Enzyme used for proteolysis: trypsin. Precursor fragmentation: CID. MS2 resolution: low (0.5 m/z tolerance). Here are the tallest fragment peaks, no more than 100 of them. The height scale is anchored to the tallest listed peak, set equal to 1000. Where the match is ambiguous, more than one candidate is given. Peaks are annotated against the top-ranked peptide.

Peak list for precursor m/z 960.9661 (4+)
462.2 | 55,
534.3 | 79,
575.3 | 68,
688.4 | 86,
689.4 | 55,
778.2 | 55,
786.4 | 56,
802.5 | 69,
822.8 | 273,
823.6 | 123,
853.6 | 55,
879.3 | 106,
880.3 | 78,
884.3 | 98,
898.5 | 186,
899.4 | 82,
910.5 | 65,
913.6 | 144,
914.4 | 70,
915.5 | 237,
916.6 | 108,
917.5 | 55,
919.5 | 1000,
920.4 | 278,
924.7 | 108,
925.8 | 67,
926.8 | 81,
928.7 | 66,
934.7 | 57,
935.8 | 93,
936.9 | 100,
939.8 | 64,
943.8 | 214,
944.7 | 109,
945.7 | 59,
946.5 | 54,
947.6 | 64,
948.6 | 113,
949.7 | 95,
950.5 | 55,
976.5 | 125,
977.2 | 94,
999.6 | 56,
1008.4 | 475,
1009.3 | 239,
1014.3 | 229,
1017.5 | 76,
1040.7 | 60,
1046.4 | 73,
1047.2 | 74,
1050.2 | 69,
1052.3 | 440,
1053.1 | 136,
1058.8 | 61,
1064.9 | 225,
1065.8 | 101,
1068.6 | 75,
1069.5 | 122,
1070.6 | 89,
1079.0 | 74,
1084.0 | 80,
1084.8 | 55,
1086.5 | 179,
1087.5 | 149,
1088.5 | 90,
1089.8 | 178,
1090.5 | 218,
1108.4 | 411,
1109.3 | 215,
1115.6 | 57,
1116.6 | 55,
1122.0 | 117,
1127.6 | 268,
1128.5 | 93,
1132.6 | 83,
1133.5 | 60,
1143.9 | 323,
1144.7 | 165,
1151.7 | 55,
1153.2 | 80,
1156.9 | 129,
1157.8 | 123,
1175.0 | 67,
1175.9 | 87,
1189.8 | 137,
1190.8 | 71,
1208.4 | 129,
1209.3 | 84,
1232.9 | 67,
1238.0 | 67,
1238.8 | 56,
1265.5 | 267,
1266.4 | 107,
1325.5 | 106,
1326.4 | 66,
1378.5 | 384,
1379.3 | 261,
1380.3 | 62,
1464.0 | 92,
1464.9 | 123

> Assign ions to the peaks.
mz,ion
462.2,b4
575.3,b5
688.4,b6
802.5,b7
898.5,b8-NH3
899.4,b8-NH3 13C
915.5,b8
916.6,b8 13C
919.5,y24 3+
976.5,y26 3+
1008.4,y17 2+
1052.3,y28 3+
1064.9,y18 2+
1068.6,b10-H2O
1069.5,b10-NH3
1070.6,b10-NH3 13C
1086.5,b10
1087.5,b10 13C
1089.8,y29 3+
1108.4,y19 2+
1143.9,y20 2+
1208.4,y21 2+
1265.5,y22 2+
1378.5,y24 2+
1464.0,y26 2+

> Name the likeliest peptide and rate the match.
C[Carbamidomethyl]DGEIINIGNPENEASIEELGEM[Oxidation]LLASFEKHPLR
Confidence in the match: 98%
Alternative assignments: none in contention

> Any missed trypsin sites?
1 altogether: after K30.

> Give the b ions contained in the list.
b4, b5, b6, b7, b8 and b10.

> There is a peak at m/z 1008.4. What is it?
You are looking at y17 2+ at m/z 1008.4, which corresponds to the last 17 residues (EELGEMLLASFEKHPLR), charge 2+.

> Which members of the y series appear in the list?
y17, y18, y19, y20, y21, y22, y24, y26, y28 and y29.